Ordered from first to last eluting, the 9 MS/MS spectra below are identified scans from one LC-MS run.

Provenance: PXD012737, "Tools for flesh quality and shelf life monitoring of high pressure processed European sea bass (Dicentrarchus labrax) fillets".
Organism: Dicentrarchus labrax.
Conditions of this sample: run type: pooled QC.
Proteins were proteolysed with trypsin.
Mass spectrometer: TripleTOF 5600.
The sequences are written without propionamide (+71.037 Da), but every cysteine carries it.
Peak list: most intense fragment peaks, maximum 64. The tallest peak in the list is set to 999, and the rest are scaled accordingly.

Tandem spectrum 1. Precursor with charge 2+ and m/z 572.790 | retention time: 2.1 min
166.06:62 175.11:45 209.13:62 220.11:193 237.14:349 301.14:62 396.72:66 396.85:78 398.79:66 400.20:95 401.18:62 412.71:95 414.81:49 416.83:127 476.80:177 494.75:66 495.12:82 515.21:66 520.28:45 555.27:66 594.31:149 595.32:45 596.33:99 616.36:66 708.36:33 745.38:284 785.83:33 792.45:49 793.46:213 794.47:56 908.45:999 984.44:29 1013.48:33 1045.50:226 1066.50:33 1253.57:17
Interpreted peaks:
745.38: y(6)
908.45: y(7) +Y
1045.50: y(8) +H
237.14: b(2) +VH
400.20: b(3) +Y
Match: VHYEEVNVR, 90%
Molecular formula: C50H77N15O16
Share of listed intensity explained: 46%

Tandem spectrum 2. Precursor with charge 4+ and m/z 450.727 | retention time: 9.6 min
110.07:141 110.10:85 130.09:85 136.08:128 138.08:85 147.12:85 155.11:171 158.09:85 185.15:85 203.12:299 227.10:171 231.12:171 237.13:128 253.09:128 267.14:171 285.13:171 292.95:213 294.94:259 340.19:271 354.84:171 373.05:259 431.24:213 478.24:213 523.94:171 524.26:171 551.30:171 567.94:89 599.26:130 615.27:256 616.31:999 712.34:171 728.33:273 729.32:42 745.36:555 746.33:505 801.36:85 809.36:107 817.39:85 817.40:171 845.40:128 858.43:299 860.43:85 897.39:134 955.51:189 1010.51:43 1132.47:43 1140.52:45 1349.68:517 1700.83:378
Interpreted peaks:
431.24: y(3) +HFK
616.31: y(5) +GQ
745.36: y(6) +E
955.51: y(8) +PL
523.94: y(13)+++
1700.83: y(14) +M
231.12: b(2) +VM
845.40: b(7)
728.33: y(6)-NH3
203.12: a(2)
340.19: internal PLE
110.07: Imm-H
136.08: Imm-Y
Match: VMVHTNYPLEGQHFK, 90%
Molecular formula: C82H122N22O22S
Share of listed intensity explained: 41%

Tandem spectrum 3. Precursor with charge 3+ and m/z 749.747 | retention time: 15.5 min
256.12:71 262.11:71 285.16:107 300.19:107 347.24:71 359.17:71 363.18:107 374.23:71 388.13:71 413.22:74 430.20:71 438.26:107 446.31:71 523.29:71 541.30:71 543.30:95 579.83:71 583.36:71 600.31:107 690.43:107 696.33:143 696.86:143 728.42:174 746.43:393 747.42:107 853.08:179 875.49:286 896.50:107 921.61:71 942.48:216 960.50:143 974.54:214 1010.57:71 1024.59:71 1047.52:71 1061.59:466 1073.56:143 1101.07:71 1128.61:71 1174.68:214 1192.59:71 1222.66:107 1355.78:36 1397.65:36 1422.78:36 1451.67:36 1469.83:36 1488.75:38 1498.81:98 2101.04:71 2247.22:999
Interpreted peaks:
746.43: y(7)
875.49: y(8) +E
974.54: y(9) +V
1061.59: y(10) +S
1174.68: y(11) +I
1073.56: b(10)
942.48: b(9)-H2O
728.42: precursor-CH4SO+++
2247.22: precursor
Match: IGNM(+15.99)TKPTTIISVEGDKVTVK, 90%
Molecular formula: C97H171N25O33S
Share of listed intensity explained: 47%

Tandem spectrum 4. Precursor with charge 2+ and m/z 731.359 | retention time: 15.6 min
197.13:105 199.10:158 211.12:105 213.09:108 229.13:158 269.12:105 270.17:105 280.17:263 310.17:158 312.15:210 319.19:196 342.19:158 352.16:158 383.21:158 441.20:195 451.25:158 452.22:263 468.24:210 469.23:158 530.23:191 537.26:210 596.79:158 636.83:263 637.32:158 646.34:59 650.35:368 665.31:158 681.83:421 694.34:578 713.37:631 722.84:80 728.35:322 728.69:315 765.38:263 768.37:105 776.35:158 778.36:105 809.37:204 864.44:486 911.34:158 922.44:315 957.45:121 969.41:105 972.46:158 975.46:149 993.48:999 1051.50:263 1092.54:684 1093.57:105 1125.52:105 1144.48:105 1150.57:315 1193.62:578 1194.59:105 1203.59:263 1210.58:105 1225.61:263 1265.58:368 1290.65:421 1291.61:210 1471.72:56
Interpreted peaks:
468.24: y(4)
694.34: y(6) +PE
809.37: y(7) +D
922.44: y(8) +I
1150.57: y(10) +VE
1265.58: y(11) +D
681.83: y(12)++ +P
197.13: b(2) +VP
312.15: b(3) +D
768.37: b(7)
1051.50: b(10) +PEG
722.84: precursor-NH3++
441.20: internal PDVE
Match: VPDVEIDPEGTYK, 99%
Molecular formula: C65H100N14O24
Share of listed intensity explained: 24%

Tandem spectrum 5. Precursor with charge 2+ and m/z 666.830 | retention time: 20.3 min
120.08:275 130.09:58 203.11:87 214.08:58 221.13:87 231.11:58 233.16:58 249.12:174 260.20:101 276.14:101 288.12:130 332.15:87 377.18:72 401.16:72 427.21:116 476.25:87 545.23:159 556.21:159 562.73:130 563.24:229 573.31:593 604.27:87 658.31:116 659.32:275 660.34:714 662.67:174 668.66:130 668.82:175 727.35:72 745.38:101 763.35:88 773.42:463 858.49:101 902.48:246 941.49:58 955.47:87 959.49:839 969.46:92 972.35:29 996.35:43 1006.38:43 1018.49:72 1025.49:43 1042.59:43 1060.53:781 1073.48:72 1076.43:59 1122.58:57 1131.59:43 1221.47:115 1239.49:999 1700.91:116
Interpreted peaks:
260.20: y(2) +LK
902.48: y(7)
959.49: y(8) +G
1060.53: y(9) +T
545.23: b(6)
1073.48: b(10)
130.09: y(1)-NH3
941.49: y(8)-H2O
658.31: precursor-NH3++
Match: NTGTGNDNWLLK, 90%
Molecular formula: C57H89N17O20
Share of listed intensity explained: 26%

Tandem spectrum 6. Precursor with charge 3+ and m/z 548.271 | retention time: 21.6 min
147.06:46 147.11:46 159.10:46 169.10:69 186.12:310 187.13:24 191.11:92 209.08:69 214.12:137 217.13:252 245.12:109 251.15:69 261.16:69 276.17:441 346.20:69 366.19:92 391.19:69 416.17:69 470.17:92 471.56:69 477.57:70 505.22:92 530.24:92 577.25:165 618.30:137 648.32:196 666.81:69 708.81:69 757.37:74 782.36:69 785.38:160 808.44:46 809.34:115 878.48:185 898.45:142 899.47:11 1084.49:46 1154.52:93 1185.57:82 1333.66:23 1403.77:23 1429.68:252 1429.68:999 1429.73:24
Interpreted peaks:
276.17: y(2) +TR
391.19: y(3) +D
648.32: y(5) +AW
785.38: y(6) +H
898.45: y(7) +L
1185.57: y(10) +TGE
666.81: y(11)++ +F
1429.68: y(12) +P
214.12: b(2) +NV
618.30: b(11)-NH3++
186.12: a(2)
251.15: internal LH
Match: NVPFTGELHAWDTR, 99%
Molecular formula: C74H107N21O22
Share of listed intensity explained: 51%

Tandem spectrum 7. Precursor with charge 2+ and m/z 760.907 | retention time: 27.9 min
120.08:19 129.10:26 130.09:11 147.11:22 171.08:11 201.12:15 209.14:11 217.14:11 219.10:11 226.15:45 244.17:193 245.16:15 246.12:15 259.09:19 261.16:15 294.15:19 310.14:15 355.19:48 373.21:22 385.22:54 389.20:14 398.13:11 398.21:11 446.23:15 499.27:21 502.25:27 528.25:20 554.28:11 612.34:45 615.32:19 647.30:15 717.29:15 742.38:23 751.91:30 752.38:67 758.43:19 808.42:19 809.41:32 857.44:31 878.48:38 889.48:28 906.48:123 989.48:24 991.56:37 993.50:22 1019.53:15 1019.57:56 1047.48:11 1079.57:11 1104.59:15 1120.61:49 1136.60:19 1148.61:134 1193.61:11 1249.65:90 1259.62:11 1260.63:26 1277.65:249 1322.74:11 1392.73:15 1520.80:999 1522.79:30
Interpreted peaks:
147.11: y(1) +K
244.17: y(2) +P
373.21: y(3) +E
502.25: y(4) +E
1136.60: y(9)
385.22: b(3) +RLD
499.27: b(4) +N
612.34: b(5) +L
906.48: b(7) +FF
1019.57: b(8) +I
1148.61: b(9) +E
1277.65: b(10) +E
129.10: y(1)-H2O
130.09: y(1)-NH3
226.15: y(2)-H2O
355.19: y(3)-H2O
446.23: y(7)-H2O++
742.38: b(6)-NH3
1260.63: b(10)-NH3
878.48: a(7)
1120.61: a(9)
1249.65: a(10)
751.91: precursor-H2O++
1520.80: precursor
120.08: Imm-F
Match: RLDNLFFIEEPK, 99%
Molecular formula: C71H109N17O20
Share of listed intensity explained: 78%

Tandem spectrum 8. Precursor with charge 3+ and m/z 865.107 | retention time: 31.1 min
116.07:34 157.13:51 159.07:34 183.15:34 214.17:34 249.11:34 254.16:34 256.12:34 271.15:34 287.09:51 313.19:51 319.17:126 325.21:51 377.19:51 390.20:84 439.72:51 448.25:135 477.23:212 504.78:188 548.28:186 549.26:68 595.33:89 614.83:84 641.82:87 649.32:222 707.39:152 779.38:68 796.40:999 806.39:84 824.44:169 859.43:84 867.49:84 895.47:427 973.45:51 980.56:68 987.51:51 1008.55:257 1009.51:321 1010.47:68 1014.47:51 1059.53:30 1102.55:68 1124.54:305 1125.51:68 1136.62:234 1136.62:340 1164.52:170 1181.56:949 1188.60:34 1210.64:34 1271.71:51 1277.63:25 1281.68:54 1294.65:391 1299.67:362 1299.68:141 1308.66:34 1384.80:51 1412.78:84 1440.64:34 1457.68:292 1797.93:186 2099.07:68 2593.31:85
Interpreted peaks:
319.17: y(3) +GSR
477.23: y(5) +SA
548.28: y(6) +A
649.32: y(7) +T
796.40: y(8) +F
1009.51: y(10) +NV
1124.54: y(11) +D
1181.56: y(12) +G
1294.65: y(13) +L
1457.68: y(14) +Y
271.15: b(3) +GGR
595.33: b(6) +PLN
824.44: b(9) +TGA
895.47: b(10) +A
448.25: b(10)++
1008.55: b(11) +L
504.78: b(11)++
1136.62: b(12) +Q
1299.68: b(13) +Y
1412.78: b(14) +L
1797.93: b(18)
1102.55: b(22)++
779.38: y(8)-NH3
1164.52: y(12)-NH3
1277.63: y(13)-NH3
439.72: b(10)-NH3++
1281.68: b(13)-H2O
641.82: b(13)-NH3++
2099.07: b(21)-H2O
980.56: a(11)
859.43: precursor-NH3+++
2593.31: precursor
Match: GGRPLNTGAALQYLGDNVFTASAGSR, 99%
Molecular formula: C111H177N35O37
Share of listed intensity explained: 75%

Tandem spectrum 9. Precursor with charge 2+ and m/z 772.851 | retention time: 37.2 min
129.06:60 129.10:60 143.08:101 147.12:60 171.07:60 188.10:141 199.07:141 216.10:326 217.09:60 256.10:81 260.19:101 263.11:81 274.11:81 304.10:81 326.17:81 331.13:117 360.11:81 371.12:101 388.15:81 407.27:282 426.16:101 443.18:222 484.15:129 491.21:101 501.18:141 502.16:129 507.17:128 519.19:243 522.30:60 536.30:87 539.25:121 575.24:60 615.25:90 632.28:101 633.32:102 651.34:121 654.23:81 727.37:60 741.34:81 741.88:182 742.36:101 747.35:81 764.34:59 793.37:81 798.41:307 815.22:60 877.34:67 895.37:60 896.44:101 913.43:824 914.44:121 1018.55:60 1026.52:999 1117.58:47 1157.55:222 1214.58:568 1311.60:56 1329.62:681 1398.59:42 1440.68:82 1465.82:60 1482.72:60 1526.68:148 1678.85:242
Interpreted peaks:
147.12: y(1) +K
260.19: y(2) +L
407.27: y(3) +F
651.34: y(5) +DE
798.41: y(6) +F
913.43: y(7) +D
1026.52: y(8) +L
1157.55: y(9) +M
1214.58: y(10) +G
1329.62: y(11) +D
216.10: b(2) +NT
331.13: b(3) +D
388.15: b(4) +G
519.19: b(5) +M
632.28: b(6) +L
1398.59: b(12)
633.32: y(5)-H2O
1311.60: y(11)-H2O
199.07: b(2)-NH3
371.12: b(4)-NH3
501.18: b(5)-H2O
502.16: b(5)-NH3
615.25: b(6)-NH3
877.34: b(8)-NH3
188.10: a(2)
764.34: precursor-NH3++
274.11: internal TDG
304.10: internal DGM
Match: NTDGMLDFDEFLK, 99%
Molecular formula: C68H101N15O24S
Share of listed intensity explained: 65%